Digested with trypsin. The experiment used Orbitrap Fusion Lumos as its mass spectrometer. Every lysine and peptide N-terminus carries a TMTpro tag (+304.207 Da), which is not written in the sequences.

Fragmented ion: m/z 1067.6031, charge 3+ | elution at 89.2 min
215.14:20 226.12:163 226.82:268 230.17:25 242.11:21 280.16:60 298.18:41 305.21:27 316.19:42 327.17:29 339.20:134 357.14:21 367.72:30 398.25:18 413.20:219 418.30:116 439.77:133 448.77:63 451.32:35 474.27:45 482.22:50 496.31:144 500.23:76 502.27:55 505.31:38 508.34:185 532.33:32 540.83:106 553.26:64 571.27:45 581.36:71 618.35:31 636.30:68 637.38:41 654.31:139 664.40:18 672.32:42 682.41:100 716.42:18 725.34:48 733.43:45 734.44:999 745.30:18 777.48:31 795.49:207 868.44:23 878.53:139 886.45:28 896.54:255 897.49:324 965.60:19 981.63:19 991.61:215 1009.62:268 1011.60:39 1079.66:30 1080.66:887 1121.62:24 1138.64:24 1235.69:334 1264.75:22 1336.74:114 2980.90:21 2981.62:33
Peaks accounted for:
- 215.14: internal TL
- 226.12: internal PQ
- 280.16: internal PSL-H2O
- 298.18: internal PSL
- 305.21: cleaved tag
- 316.19: internal TLT
- 327.17: internal TPQ
- 339.20: internal PQI
- 367.72: y4++
- 413.20: internal PSLD
- 418.30: b1
- 451.32: y1
- 500.23: internal PSLDS
- 502.27: internal PQIY
- 508.34: y2
- 571.27: internal PSLDSA
- 581.36: b2
- 618.35: y8++
- 637.38: y3
- 664.40: b3-H2O
- 682.41: b3
- 716.42: y4-H2O
- 734.44: y4
- 777.48: b4-H2O
- 795.49: b4
- 878.53: b5-H2O
- 896.54: b5
- 897.49: y5
- 981.63: a6
- 991.61: b6-H2O
- 1009.62: b6
- 1080.66: b7
- 1121.62: y7-NH3
- 1138.64: y7
- 1235.69: y8
- 1264.75: b9
- 1336.74: y9
Assignment: IYTLTLAPSLDSATITPQIYPEGK
Probability correct: 0.85
Lower-ranked matches: IYTLTLAPSLDSATITPQLYPEGK [0.15]
The sequence fits with Ile and with Leu.
Mods: only the fixed ones
Molecular formula: C135[13C]14H240N28[15N]4O44
Calculated mass: 3199.7877 Da
Precursor mass error: -0.1 ppm
Matched intensity: 77%
Bonds covered: 16 of 23
Precursor neutral mass: 3199.787 Da